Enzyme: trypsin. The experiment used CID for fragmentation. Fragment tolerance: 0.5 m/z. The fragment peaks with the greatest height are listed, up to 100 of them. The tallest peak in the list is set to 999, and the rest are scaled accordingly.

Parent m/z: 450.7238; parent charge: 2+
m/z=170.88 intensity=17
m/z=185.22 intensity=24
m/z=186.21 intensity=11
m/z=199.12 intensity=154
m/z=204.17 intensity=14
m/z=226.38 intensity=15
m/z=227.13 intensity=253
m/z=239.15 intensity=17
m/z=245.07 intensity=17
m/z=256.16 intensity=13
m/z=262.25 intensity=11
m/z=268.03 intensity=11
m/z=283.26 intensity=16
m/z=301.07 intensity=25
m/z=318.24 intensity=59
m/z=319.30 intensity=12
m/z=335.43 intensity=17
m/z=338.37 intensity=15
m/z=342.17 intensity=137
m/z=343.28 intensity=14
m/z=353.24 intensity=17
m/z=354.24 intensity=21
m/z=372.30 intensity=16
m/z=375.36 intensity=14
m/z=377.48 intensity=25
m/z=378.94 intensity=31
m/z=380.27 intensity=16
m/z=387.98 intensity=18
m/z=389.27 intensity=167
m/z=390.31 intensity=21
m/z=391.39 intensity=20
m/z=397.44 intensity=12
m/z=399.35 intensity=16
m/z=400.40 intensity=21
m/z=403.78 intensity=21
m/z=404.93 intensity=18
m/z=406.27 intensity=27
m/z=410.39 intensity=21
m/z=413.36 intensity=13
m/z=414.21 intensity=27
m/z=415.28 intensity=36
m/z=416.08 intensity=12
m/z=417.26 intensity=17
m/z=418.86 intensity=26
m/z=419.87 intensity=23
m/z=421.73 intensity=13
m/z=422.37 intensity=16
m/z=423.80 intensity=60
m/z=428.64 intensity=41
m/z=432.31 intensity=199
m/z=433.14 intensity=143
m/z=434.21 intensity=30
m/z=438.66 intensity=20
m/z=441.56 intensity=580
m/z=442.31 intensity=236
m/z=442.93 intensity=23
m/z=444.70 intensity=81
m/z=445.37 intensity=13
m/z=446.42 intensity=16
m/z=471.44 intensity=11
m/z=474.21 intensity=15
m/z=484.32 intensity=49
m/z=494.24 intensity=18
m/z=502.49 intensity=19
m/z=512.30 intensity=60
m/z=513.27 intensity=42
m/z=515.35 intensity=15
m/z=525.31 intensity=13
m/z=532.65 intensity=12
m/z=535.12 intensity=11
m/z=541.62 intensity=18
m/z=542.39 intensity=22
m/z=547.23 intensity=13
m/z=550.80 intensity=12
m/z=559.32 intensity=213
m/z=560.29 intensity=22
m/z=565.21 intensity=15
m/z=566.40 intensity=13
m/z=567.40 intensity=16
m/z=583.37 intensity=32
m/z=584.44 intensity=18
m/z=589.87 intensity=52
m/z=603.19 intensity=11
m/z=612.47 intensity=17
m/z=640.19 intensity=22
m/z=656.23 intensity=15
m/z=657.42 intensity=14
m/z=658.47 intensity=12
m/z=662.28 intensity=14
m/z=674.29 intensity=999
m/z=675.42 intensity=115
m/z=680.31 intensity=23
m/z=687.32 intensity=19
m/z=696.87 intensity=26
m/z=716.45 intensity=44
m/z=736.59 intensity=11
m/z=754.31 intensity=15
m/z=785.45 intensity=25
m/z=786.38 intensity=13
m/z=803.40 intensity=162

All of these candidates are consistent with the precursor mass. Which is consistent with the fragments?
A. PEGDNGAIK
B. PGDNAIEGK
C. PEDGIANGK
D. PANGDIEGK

Pick C, PEDGIANGK.

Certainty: 99%
Labelled peaks: 318.24 y_3; 389.27 y_4; 559.32 y_6; 674.29 y_7; 803.40 y_8; 227.13 b_2; 342.17 b_3; 512.30 b_5; 583.37 b_6; 542.39 y_6-NH3; 785.45 y_8-H2O; 680.31 b_7-NH3; 199.12 a_2; 441.56 parent-H2O^2; 390.31 y_4 isotope; 560.29 y_6 isotope; 675.42 y_7 isotope